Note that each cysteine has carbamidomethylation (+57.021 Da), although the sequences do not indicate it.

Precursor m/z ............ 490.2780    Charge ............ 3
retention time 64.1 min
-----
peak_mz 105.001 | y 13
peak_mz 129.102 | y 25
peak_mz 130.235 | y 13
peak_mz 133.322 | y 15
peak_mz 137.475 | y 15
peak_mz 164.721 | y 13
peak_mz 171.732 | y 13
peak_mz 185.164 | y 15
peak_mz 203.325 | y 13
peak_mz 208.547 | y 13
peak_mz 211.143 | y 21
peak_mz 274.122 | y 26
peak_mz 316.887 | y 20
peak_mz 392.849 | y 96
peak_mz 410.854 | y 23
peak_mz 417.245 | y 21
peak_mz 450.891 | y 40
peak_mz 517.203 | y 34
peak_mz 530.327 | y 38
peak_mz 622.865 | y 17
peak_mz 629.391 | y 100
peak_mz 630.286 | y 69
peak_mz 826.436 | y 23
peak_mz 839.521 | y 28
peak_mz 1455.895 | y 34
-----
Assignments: 629.391 [y6], 630.286 [b5], 530.327 [y5], 517.203 [b4], 839.521 [y8], 274.122 [b2], 129.102 [y1-H2O], 211.143 [int IP], 417.245 [y4]
Best match: ICENIPIVLVGNK
How sure: confident
Runners-up: none found
PTMs: only the fixed ones | Formula: C65H113N17O19S | Precursor error: +0.2 ppm | Intensity explained: 49% | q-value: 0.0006 | From protein: GTP-binding nuclear protein (ran_A14, Q3SDI8) | Taxon: Paramecium tetraurelia | Measured neutral mass: 1467.812 Da | Order not fixed by the main ion series: I1-C2, E3-N4, P6-I7, V10-K13

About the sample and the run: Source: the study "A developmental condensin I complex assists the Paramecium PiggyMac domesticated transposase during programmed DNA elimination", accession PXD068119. The sample derives from Paramecium tetraurelia. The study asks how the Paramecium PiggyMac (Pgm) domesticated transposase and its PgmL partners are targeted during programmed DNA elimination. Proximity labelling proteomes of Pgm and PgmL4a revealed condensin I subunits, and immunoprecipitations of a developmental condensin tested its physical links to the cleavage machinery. Digestion was done with trypsin. The mass spectrometer used for acquisition was timsTOF Pro 2.